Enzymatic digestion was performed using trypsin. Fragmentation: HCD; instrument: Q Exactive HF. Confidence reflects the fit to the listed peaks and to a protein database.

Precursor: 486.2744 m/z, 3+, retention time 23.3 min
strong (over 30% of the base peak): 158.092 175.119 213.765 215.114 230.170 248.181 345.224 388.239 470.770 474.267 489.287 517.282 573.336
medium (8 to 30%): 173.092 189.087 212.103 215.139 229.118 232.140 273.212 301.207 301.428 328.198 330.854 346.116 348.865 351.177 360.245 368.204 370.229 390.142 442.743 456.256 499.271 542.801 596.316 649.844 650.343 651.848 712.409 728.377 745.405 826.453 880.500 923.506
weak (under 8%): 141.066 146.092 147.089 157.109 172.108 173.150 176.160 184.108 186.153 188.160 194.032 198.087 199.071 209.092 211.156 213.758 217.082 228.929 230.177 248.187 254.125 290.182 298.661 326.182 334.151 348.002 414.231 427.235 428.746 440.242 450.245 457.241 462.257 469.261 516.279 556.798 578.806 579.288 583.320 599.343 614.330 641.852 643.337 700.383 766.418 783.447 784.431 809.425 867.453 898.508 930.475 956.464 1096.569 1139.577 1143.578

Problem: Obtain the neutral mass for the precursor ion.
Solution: Multiplying (m/z − 1.00728) by 3 gives a neutral mass of 1455.801 Da.

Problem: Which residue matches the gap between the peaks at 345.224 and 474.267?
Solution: Observed 129.043, residue mass 129.043, matched to glutamate (E).

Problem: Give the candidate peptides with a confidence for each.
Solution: (+229.16)-ASEPNRVELGR [0.99]

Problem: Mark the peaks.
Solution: 157.109: y1-H2O+, 158.092: y1-NH3+, 175.119: y1+, 184.108: int(PN-CO), 189.087: int(SE-CO), 199.071: int(SE-H2O), 212.103: int(PN), 215.114: y2-NH3+, 217.082: int(SE), 229.118: int(VE), 230.170: whole tag, 232.140: y2+, 273.212: a1+, 301.207: b1+, 328.198: y3-NH3+, 345.224: y3+, 360.245: a2+, 368.204: int(PNR), 370.229: b2-H2O+, 388.239: b2+, 442.743: b6++, 456.256: y4-H2O+, 457.241: y4-NH3+, 462.257: y8-NH3++, 470.770: y8++, 474.267: y4+, 489.287: a3+, 499.271: b3-H2O+, 517.282: b3+, 556.798: b8++, 573.336: y5+, 578.806: y10++, 596.316: int(PNRVE), 614.330: b4+, 641.852: b10++, 700.383: a5+, 712.409: y6-NH3+, 728.377: b5+, 826.453: y7-NH3+, 867.453: b6-NH3+, 923.506: y8-NH3+, 1139.577: y10-NH3+

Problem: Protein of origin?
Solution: Vacuolar protein sorting-associated protein 18 homolog (Vps18, Q8R307), residues 84 to 94.